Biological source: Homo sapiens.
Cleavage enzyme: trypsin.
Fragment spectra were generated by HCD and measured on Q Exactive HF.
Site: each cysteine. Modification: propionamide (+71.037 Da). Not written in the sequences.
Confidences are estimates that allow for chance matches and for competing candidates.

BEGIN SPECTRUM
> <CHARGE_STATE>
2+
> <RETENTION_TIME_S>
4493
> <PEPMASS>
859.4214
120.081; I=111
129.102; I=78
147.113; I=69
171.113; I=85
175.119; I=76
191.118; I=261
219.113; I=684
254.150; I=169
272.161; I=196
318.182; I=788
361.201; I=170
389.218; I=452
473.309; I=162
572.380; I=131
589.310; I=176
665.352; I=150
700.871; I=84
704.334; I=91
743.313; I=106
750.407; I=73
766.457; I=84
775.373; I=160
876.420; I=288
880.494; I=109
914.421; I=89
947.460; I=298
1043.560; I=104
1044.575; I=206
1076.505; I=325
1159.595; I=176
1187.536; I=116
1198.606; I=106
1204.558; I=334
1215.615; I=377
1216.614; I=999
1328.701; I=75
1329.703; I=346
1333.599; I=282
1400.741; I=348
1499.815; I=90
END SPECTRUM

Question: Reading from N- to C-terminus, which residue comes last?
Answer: R, that is, arginine.

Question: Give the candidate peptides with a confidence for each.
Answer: LGTLEQEATADVEWR - 99%

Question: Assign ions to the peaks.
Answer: b_2 at 171.11, y_1 at 175.12, b_3-H2O at 254.15, b_3 at 272.16, y_2 at 361.20, y_4 at 589.31, y_5 at 704.33, y_6 at 775.37, y_7 at 876.42, y_8 at 947.46, y_9 at 1076.51, y_10-NH3 at 1187.54, y_10 at 1204.56, y_11 at 1333.60

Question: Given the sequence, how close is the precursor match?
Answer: By calculation the m/z is 859.4232, which means an error of -2.1 ppm.